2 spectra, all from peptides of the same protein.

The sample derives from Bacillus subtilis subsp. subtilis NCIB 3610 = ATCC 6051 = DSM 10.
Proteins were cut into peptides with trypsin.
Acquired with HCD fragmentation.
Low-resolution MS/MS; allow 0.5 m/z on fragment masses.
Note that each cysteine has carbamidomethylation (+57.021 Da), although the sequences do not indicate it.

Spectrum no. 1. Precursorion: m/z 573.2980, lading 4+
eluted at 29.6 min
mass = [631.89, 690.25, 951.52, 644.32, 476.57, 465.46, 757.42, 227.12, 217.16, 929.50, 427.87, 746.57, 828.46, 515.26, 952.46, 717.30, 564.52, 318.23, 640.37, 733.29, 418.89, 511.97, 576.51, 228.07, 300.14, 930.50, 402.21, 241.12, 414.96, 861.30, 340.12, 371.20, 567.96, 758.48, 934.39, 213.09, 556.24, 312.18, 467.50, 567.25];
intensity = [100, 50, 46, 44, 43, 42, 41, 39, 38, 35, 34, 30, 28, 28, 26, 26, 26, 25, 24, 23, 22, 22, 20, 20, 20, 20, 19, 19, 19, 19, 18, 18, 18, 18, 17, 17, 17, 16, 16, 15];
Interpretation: EAEENPELVQEAPHTTIVKR
P(correct): 99%
Matched peaks:
y3: 402.21
y7^2: 427.87
y9^2: 511.97
y4: 515.26
y10^2: 576.51
y11^2: 640.37
y12^2: 690.25
y6: 717.30
y13^2: 746.57
y8-17: 934.39
y8: 951.52
y8 M+1: 952.46

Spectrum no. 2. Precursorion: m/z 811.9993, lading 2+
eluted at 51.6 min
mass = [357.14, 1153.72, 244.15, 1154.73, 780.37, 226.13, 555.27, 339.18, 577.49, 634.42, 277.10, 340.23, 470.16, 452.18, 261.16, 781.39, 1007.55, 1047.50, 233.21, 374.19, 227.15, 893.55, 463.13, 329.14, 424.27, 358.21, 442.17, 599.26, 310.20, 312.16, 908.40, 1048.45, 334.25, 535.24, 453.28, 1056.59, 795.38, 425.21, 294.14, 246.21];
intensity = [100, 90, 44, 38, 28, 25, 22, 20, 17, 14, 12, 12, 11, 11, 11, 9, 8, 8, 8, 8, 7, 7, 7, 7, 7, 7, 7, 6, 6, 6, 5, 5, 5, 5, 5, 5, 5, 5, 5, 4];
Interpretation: QDLIPYLPKPVLVK
P(correct): 99%
Matched peaks:
b2-18: 226.13
b2: 244.15
y2: 246.21
a3: 329.14
b3-18: 339.18
b3: 357.14
b3 M+1: 358.21
a4: 442.17
b4-18: 452.18
b4: 470.16
y5: 555.27
y10^2: 577.49
y7: 780.37
y7 M+1: 781.39
y8: 893.55
y9: 1056.59
y10: 1153.72
y10 M+1: 1154.73

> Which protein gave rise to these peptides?
Probable glycine dehydrogenase (decarboxylating) subunit 2 (gcvPB, P54377).

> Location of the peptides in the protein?
QDLIPYLPKPVLVK (293-306), EAEENPELVQEAPHTTIVKR (450-469).

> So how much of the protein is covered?
34 of 488 residues (7%).